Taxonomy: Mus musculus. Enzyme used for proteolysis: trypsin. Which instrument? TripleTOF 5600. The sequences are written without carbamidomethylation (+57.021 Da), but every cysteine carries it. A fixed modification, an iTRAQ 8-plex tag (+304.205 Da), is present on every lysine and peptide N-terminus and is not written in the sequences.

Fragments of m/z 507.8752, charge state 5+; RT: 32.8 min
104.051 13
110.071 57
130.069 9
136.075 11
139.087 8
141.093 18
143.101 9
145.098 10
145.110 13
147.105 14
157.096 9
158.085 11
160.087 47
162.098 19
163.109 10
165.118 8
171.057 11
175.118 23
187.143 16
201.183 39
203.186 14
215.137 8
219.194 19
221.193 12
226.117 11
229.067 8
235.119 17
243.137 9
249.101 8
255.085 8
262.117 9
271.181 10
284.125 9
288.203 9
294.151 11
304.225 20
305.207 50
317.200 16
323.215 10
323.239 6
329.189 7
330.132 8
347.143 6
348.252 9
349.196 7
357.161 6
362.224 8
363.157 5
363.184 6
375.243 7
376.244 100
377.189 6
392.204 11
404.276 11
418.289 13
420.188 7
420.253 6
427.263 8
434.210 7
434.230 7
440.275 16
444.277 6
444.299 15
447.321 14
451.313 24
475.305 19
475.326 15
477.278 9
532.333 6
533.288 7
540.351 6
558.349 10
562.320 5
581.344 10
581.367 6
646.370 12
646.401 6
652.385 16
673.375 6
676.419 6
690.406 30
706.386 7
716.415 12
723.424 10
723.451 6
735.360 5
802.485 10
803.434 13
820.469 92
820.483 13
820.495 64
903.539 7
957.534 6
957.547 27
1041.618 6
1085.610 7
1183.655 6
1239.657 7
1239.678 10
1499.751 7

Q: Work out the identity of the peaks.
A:
- immonium M, 104.051
- immonium H, 110.071
- y1, 175.118
- y2-NH3, 271.181
- y2, 288.203
- a1, 348.252
- y7^2, 362.224
- b1, 376.244
- y4-NH3, 427.263
- y4, 444.299
- a2, 447.321
- b2, 475.326
- b3-H2O, 558.349
- y5, 581.344
- y6, 652.385
- b4-NH3, 673.375
- b4, 690.406
- y7-NH3, 706.386
- y7, 723.424
- b5-H2O, 803.434
- y8, 820.483
- y9, 957.534
- y10, 1085.610
- y12, 1239.678

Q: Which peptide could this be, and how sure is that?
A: AVTNMTLNFGPQHPAAHGVLR
ID confidence: 99%

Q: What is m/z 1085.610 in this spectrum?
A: m/z 1085.610 is identified as y10, representing the last 10 residues (QHPAAHGVLR), charge 1+.

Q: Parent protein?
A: NADH dehydrogenase [ubiquinone] iron-sulfur protein 2, mitochondrial (Ndufs2, Q91WD5), residues 76 to 96.

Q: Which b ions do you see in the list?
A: b1, b2 and b4.